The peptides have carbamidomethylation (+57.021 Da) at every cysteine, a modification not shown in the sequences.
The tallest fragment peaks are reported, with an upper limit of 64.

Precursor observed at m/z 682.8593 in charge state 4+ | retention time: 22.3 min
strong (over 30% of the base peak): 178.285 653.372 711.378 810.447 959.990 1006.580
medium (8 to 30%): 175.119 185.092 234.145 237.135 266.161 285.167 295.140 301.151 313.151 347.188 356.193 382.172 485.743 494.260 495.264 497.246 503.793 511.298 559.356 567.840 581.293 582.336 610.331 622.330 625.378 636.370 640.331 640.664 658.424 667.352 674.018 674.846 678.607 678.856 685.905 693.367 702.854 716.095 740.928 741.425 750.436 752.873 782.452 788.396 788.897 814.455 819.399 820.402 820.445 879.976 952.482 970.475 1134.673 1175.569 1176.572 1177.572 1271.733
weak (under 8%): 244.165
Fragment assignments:
175.12 y1
559.36 y5
658.42 y6
1006.58 y9
503.79 y9++
1134.67 y10
567.84 y10++
1271.73 y11
636.37 y11++
685.91 y12++
814.46 y14++
879.98 y15++
959.99 y16++
640.33 y16+++
285.17 b2
497.25 b4
610.33 b5
711.38 b6
356.19 b6++
810.45 b7
970.48 b8
485.74 b8++
740.93 y13-H2O++
741.43 y13-NH3++
693.37 b6-H2O
347.19 b6-H2O++
582.34 a5
782.45 a7
678.61 precursor-NH3++++
237.14 int. VH
266.16 int. HK
301.15 int. NVS
640.66 y16+++ iso1
678.86 precursor-NH3++++ iso1
What it could be:
1. RQPDLTVCMEQVHKPHNVSAIIR, 99%
Elemental formula: C116H194N38O34S2
Protein: tRNA (guanosine(18)-2'-O)-methyltransferase (trmH, P0AGJ3)
Protein positions: 16-38
Protein's organism: Escherichia coli

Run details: Organism of origin: Escherichia coli. The peptides result from digestion with trypsin. For these measurements the instrument was Orbitrap Fusion Lumos.